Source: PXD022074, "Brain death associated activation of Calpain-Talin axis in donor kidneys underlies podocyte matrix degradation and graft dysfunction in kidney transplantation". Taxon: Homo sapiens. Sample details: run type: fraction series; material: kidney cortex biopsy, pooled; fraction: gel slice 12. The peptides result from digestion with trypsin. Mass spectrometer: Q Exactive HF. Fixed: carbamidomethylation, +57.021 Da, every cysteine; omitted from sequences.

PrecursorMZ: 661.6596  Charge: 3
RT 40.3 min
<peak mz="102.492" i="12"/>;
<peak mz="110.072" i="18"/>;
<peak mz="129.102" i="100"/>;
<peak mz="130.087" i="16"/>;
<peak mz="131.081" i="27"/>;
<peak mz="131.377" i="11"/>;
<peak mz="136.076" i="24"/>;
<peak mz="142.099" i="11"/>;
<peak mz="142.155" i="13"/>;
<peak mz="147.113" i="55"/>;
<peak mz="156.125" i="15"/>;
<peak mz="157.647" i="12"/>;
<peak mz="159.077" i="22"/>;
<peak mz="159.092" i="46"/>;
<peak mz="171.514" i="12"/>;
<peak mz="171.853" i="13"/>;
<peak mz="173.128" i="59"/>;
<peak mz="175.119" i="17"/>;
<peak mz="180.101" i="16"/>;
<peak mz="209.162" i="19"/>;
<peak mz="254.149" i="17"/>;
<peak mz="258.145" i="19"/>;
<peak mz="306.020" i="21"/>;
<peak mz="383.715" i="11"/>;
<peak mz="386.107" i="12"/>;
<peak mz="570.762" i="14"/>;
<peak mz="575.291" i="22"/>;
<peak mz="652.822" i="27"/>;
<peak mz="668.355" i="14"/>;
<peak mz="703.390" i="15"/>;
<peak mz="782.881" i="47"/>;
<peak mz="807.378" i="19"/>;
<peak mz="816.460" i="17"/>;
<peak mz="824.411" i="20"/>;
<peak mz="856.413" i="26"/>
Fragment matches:
| m/z | ion |
|---|---|
| 147.11 | y1 +K |
| 575.29 | y4 +NWQ |
| 703.39 | y5 +K |
| 816.46 | y6 +I |
| 668.36 | y10^2 |
| 782.88 | y12^2 +ND |
| 856.41 | y13^2 +M(ox) |
| 159.08 | b2 +AS |
| 129.10 | y1-H2O |
| 130.09 | y1-NH3 |
| 258.15 | y2-NH3 |
| 824.41 | y13-CH4SO^2 |
| 254.15 | b3-H2O |
| 131.08 | a2 |
| 159.09 | imm. W |
Candidate: ASLM(ox)NDDFEKIKNWQK
Confidence in the match: 0.99
Chemical formula: C87H135N23O28S; Calculated monoisotopic mass: 1981.9568 Da; From protein: Protein kinase C and casein kinase substrate in neurons protein 2 (PACSIN2, Q9UNF0); Organism: Homo sapiens; Observed mass: 1981.957 Da